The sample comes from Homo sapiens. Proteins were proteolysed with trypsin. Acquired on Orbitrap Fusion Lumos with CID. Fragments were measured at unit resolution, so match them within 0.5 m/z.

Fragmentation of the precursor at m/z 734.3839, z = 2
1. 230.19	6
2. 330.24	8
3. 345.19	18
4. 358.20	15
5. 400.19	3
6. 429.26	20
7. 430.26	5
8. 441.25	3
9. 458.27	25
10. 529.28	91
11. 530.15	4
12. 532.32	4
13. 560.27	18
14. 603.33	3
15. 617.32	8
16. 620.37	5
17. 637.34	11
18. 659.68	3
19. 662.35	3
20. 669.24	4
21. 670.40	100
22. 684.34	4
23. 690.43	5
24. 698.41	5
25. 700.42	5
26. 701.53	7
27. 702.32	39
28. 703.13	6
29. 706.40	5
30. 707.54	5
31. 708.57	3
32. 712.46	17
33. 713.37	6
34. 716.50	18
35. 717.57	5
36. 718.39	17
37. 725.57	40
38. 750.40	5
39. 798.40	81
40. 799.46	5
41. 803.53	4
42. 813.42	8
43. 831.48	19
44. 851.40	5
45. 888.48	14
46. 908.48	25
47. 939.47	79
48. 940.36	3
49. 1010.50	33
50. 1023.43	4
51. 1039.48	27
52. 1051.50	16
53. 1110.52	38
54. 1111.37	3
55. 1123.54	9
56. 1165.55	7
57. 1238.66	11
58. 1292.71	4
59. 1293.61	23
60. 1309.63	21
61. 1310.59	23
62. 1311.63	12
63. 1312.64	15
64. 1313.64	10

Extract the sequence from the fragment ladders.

The neutral mass calculated from the precursor m/z 734.3839 and charge 2+ is 1466.753 Da.

y ladder, starting at 19.018 for water plus a proton, read from the C-terminus:
y ion 637.34: +618.32 = residues left unassigned
y ion 750.40: +113.06 = L/I
y ion 851.40: +101.00 = T
y ion 908.48: +57.08 = G
y ion 1039.48: +131.00 = M
y ion 1110.52: +71.04 = A
From: last y ion; to: whole peptide (MH+); difference: 357.24 = Q with the terminal +229.16

b series | from N-terminus | start H+ (1.007):
b1 358.20: +357.19 = Q with the terminal +229.16
b2 429.26: +71.06 = A
b3 560.27: +131.01 = M
b4 617.32: +57.05 = G
b5 718.39: +101.07 = T
b6 831.48: +113.09 = L/I
b7 888.48: +57.00 = G
b8 1051.50: +163.02 = Y
b9 1165.55: +114.05 = N
b10 1293.61: +128.06 = Q
MH+ less water exceeds the last b ion by 156.14, corresponding to R

The peptide assignment is (tmt)-QAMGTIGYNQR, for which the calculated mass is 1466.750 Da. The ladders do not distinguish L from I.

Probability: 99%
What each peak is:
637.34  y5
750.40  y6
851.40  y7
908.48  y8
1039.48  y9
1110.52  y10
358.20  b1
429.26  b2
560.27  b3
617.32  b4
718.39  b5
831.48  b6
888.48  b7
1051.50  b8
1165.55  b9
1293.61  b10
400.19  y3-NH3
700.42  b5-H2O
813.42  b6-H2O
330.24  a1
532.32  a3
690.43  a5
803.53  a6
725.57  precursor-H2O²⁺
430.26  b2 iso1
1111.37  y10 iso1